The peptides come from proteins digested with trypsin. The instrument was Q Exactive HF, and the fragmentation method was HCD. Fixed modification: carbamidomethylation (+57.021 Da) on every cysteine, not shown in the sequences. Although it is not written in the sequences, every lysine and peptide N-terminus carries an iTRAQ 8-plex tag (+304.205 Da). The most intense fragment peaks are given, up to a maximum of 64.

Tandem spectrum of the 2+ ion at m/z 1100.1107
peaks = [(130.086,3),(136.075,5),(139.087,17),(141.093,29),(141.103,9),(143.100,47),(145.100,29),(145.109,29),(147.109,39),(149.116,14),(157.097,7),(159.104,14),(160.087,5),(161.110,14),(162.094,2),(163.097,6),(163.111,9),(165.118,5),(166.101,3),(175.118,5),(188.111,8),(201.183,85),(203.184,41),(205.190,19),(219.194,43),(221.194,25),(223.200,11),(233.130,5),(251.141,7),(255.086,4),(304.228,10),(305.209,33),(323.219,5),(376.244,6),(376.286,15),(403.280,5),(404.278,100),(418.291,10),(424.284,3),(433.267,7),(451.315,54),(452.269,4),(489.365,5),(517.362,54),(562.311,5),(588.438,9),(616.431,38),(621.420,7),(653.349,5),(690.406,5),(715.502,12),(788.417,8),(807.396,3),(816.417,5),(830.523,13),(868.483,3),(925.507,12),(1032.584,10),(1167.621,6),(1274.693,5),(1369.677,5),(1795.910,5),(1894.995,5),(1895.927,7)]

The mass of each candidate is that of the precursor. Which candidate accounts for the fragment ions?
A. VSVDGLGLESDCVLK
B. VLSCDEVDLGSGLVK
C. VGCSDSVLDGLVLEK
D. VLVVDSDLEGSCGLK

Candidate D. b and y ions matched: 3 for A, 4 for B, 3 for C and 14 for D.

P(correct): 99%
Annotated peaks:
b1 404.278
b2 517.362
y1 451.315
b3 616.431
whole tag 305.209
a1 376.286
b5 830.523
y6 925.507
b4 715.502
b7 1032.584
a3 588.438
y3 621.420
y8 1167.621
a2 489.365
b9 1274.693
y10 1369.677
y14 1795.910
y5 868.483